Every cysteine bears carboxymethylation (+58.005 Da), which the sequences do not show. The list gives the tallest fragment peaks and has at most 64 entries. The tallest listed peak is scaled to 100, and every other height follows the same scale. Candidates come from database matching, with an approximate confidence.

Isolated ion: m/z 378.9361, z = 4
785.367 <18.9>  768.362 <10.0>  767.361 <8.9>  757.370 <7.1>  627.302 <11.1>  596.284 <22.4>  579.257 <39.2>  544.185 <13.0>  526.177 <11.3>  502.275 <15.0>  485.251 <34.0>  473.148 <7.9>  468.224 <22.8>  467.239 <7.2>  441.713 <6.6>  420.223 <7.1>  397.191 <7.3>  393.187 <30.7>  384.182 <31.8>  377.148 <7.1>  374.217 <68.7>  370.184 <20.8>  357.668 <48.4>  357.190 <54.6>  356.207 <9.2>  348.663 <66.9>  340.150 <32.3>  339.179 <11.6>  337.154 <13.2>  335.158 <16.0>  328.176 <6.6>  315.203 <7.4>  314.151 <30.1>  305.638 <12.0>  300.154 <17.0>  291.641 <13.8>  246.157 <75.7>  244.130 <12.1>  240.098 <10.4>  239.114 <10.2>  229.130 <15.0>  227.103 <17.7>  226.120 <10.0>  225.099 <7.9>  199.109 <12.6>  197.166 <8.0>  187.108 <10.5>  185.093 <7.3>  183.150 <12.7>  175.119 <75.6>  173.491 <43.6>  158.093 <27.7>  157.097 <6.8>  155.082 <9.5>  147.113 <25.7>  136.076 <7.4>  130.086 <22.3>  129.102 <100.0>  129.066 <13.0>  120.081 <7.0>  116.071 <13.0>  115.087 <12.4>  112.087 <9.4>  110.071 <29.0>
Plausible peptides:
- KICSHSAPEQQAR, 99%
PTMs: only the fixed ones; Chemical formula: C61H101N21O22S; Error: +0.1 ppm; Matched intensity: 54%; Backbone bonds with an ion: 8 of 12; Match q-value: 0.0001; Source protein: Surfeit locus protein 6 (SURF6, O75683); Residues: 17-29; Protein's organism: Homo sapiens; Order taken from the database: K1-H5
Annotation: y2+ = 246.157, y1+ = 175.119, y3+ = 374.217, b6-H2O++ = 348.663, y3-NH3+ = 357.190, b6++ = 357.668, y4-NH3+ = 485.251, b7-H2O++ = 384.182, b7++ = 393.187, b5++ = 314.151, Imm-H = 110.071, y1-NH3+ = 158.093, b7+ = 785.367, int. PE = 227.103, y4+ = 502.275, y2-NH3+ = 229.130, int. PE-CO = 199.109, b5-NH3++ = 305.638, b5+ = 627.302, Imm-R-NH3 = 112.087, y3-H2O+ = 356.207, b7-H2O+ = 767.361, int. CSHS = 473.148, int. SH = 225.099, a7+ = 757.370, b8++ = 441.713

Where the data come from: Sample source (organism): Homo sapiens. Sample conditions: material: immortalized podocytes, streptavidin pulldown; treatment: BioID bait Cdc42; genotype: wild type. Peptides were generated by digestion with trypsin. Mass spectrometer used: Orbitrap Fusion.